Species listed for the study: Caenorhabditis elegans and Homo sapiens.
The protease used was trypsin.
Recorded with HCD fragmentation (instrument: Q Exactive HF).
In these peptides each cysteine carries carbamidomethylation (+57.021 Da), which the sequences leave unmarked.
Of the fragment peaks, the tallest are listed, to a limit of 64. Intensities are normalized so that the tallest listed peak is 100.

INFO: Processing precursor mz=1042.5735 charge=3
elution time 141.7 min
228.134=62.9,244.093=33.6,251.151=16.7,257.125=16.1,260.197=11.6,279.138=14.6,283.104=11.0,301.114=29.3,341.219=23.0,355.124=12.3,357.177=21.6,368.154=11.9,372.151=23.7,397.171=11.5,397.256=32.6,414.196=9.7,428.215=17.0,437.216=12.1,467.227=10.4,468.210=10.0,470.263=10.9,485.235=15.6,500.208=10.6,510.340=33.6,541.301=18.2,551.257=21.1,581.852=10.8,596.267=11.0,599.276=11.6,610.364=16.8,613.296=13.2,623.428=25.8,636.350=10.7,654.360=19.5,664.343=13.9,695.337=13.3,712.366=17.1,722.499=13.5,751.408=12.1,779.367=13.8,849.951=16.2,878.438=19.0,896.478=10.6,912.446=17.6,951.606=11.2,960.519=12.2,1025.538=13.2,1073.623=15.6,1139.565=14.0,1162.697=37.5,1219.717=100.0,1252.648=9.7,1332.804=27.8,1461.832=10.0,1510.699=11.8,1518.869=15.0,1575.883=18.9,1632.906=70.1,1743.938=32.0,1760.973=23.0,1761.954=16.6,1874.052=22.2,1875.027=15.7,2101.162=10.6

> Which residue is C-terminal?
Lysine (K)

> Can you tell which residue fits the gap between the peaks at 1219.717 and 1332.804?
The interval measures 113.087 and matches leucine or isoleucine (L/I), residue mass 113.084.

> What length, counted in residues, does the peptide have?
The peptide is 30 residues long.

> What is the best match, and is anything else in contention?
INEGAQVAEINLLQGGGEIGPNTQVILHLK [confident, 99%]

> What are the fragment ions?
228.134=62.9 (b2),244.093=33.6 (int NE),251.151=16.7 (int LH),257.125=16.1 (int GAQ),260.197=11.6 (y2),279.138=14.6 (unassigned),283.104=11.0 (int NEG-H2O),301.114=29.3 (int NEG),341.219=23.0 (int INL),355.124=12.3 (unassigned),357.177=21.6 (b3),368.154=11.9 (unassigned),372.151=23.7 (int NEGA),397.171=11.5 (b4-NH3),397.256=32.6 (y3),414.196=9.7 (b4),428.215=17.0 (int QVAE),437.216=12.1 (unassigned),467.227=10.4 (b5-H2O),468.210=10.0 (b5-NH3),470.263=10.9 (int EINL),485.235=15.6 (b5),500.208=10.6 (unassigned),510.340=33.6 (y4),541.301=18.2 (unassigned),551.257=21.1 (unassigned),581.852=10.8 (y10++),596.267=11.0 (b6-NH3),599.276=11.6 (unassigned),610.364=16.8 (y11++),613.296=13.2 (b6),623.428=25.8 (y5),636.350=10.7 (unassigned),654.360=19.5 (unassigned),664.343=13.9 (unassigned),695.337=13.3 (b7-NH3),712.366=17.1 (b7),722.499=13.5 (y6),751.408=12.1 (unassigned),779.367=13.8 (unassigned),849.951=16.2 (unassigned),878.438=19.0 (unassigned),896.478=10.6 (unassigned),912.446=17.6 (b9),951.606=11.2 (y8),960.519=12.2 (unassigned),1025.538=13.2 (b10),1073.623=15.6 (unassigned),1139.565=14.0 (b11),1162.697=37.5 (y10),1219.717=100.0 (y11),1252.648=9.7 (b12),1332.804=27.8 (y12),1461.832=10.0 (y13),1510.699=11.8 (unassigned),1518.869=15.0 (y14),1575.883=18.9 (y15),1632.906=70.1 (y16),1743.938=32.0 (y17-NH3),1760.973=23.0 (y17),1761.954=16.6 (unassigned),1874.052=22.2 (y18),1875.027=15.7 (unassigned),2101.162=10.6 (y20)

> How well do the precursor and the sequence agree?
Calculated m/z: 1042.5700; error: +3.4 ppm.